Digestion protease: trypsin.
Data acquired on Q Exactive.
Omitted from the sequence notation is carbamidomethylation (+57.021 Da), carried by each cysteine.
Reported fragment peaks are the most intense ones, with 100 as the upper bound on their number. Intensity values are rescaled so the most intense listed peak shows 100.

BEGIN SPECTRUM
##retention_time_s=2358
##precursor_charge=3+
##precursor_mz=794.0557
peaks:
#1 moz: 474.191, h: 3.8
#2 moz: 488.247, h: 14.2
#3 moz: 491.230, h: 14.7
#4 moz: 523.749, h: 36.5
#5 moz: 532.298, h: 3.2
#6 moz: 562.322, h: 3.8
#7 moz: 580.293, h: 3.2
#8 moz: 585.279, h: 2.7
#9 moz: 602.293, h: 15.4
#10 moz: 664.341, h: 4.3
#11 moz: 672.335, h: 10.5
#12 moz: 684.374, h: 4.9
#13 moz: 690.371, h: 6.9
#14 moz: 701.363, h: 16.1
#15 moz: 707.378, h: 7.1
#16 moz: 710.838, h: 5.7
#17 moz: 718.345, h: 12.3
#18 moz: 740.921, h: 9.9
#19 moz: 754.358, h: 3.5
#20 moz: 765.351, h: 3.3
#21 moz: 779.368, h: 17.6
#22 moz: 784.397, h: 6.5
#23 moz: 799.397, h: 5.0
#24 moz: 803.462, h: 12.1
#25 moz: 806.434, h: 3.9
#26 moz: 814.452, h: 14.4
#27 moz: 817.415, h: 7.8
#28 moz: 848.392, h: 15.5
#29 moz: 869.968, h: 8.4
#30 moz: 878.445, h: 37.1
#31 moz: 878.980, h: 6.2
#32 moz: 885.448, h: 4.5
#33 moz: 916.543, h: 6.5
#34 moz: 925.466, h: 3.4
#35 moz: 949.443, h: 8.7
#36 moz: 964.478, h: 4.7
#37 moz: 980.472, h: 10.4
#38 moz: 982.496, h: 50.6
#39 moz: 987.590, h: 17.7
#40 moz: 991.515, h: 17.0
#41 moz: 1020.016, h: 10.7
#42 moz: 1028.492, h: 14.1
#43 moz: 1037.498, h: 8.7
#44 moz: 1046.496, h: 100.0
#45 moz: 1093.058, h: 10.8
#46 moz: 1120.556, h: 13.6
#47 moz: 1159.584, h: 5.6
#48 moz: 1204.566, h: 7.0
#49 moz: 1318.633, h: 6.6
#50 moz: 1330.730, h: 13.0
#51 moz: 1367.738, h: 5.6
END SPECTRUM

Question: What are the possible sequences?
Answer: VGIFDADVYGPSLPTM(+15.99)VNPESR
P(correct): 99%

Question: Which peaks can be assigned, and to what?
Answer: 488.247 (y4), 523.749 (y9^2+), 580.293 (y10^2+), 602.293 (y5), 672.335 (y12^2+), 701.363 (y6), 718.345 (b7), 784.397 (y7-64), 799.397 (b8-18), 817.415 (b8), 848.392 (y7), 885.448 (y8-64), 949.443 (y8), 980.472 (b9), 982.496 (y9-64), 1028.492 (y9-18), 1037.498 (b10), 1046.496 (y9), 1159.584 (y10)

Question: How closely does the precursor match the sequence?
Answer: The computed m/z is 794.0545; the error is therefore +1.5 ppm.

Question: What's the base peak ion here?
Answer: The signal at m/z 1046.496 is annotated y9: the last 9 residues (PTMVNPESR), charge 1+.

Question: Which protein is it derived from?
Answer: Fe-S cluster assembly factor HCF101, chloroplastic (HCF101, Q6STH5), residues 208 to 229.

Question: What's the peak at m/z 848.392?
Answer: At m/z 848.392: y7, corresponding to the last 7 residues (MVNPESR), charge 1+.